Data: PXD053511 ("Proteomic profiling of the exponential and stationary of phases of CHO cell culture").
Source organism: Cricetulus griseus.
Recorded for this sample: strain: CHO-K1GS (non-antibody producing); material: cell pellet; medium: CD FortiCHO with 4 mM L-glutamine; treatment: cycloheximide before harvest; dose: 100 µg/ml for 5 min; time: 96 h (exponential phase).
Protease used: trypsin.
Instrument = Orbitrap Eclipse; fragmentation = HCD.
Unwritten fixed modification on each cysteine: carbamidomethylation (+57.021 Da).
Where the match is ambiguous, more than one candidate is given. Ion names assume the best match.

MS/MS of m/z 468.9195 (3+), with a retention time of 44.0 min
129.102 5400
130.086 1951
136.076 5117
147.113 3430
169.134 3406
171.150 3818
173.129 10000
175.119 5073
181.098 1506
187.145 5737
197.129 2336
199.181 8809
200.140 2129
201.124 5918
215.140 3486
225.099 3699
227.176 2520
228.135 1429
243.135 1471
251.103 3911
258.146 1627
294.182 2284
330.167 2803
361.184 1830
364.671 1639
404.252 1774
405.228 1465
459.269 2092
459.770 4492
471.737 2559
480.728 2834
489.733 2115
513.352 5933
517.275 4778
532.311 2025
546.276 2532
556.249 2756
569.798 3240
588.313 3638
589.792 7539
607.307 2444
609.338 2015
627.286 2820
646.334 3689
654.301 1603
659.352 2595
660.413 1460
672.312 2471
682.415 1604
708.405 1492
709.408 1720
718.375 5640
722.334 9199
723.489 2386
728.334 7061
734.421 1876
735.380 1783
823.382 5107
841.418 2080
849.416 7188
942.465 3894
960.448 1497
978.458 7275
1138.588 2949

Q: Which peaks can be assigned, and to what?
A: 129.102 is y1-H2O, 130.086 is y1-NH3, 147.113 is y1, 199.181 is a2, 227.176 is b2, 258.146 is y2-H2O, 330.167 is int. SLE, 404.252 is y3, 480.728 is y8-H2O 2+, 489.733 is y8 2+, 532.311 is y4, 546.276 is y9 2+, 589.792 is y10 2+, 646.334 is y11 2+, 718.375 is y6, 849.416 is y7, 960.448 is y8-H2O, 978.458 is y8

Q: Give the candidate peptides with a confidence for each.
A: ILSLEMADQKEK (secure, 99%)

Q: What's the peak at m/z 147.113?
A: m/z 147.113 is due to y1, that is, the last residue (K), charge 1+.